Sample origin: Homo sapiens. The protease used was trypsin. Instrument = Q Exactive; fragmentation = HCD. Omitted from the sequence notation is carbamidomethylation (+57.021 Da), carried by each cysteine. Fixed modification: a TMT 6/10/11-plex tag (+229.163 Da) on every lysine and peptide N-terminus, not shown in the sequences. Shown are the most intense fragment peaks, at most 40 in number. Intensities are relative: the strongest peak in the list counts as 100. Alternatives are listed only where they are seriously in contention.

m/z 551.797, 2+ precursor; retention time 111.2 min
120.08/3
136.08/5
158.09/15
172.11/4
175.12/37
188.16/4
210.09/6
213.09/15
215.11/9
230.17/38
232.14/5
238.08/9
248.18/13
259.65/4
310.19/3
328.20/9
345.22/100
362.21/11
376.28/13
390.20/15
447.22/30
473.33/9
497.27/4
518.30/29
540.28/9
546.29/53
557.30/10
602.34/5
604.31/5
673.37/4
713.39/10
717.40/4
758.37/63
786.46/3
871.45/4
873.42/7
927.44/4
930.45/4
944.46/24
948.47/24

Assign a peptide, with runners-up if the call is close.
CGVPDLGR
Confidence: 99%
Also possible: -

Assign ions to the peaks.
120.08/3 ?
136.08/5 ?
158.09/15 y1-17
172.11/4 ?
175.12/37 y1
188.16/4 ?
210.09/6 ?
213.09/15 int(PD)
215.11/9 y2-17
230.17/38 tag ion
232.14/5 y2
238.08/9 ?
248.18/13 ?
259.65/4 ?
310.19/3 ?
328.20/9 y3-17
345.22/100 y3
362.21/11 a1
376.28/13 ?
390.20/15 b1
447.22/30 b2
473.33/9 ?
497.27/4 ?
518.30/29 a3
540.28/9 y5-17
546.29/53 b3
557.30/10 y5
602.34/5 ?
604.31/5 ?
673.37/4 ?
713.39/10 y7
717.40/4 ?
758.37/63 b5
786.46/3 ?
871.45/4 b6
873.42/7 ?
927.44/4 ?
930.45/4 ?
944.46/24 ?
948.47/24 ?